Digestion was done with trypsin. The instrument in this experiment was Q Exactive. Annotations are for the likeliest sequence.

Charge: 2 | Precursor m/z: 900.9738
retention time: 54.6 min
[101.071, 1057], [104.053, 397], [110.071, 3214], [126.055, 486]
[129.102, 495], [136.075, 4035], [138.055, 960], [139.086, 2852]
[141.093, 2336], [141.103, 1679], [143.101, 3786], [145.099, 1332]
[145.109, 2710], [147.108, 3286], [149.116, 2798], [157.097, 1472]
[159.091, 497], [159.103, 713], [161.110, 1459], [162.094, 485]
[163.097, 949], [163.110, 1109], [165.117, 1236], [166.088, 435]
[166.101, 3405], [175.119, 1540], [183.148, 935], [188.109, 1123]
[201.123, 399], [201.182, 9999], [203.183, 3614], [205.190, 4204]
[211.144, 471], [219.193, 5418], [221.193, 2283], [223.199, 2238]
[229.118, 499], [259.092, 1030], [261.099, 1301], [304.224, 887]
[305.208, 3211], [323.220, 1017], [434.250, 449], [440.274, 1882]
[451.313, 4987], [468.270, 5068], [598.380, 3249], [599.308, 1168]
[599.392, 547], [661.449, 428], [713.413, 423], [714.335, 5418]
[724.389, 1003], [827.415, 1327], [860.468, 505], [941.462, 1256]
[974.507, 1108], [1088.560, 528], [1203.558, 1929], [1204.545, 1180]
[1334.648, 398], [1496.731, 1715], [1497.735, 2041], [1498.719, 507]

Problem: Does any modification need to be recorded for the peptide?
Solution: Yes, the peptide is modified: an iTRAQ 8-plex tag on the N-terminus and an iTRAQ 8-plex tag on K9.

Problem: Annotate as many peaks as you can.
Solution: 451.313: y1 +K(itraq8), 598.380: y2 +F, 713.413: y3 +D, 860.468: y4 +F, 974.507: y5 +N, 468.270: b1 +(itraq8)-Y, 599.308: b2 +M, 714.335: b3 +D, 827.415: b4 +I, 941.462: b5 +N, 1203.558: b7 +FD, 440.274: a1, 104.053: imm M, 136.075: imm Y, 305.208: intact tag

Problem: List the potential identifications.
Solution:
- (itraq8)-YMDINFDFK(itraq8), 99%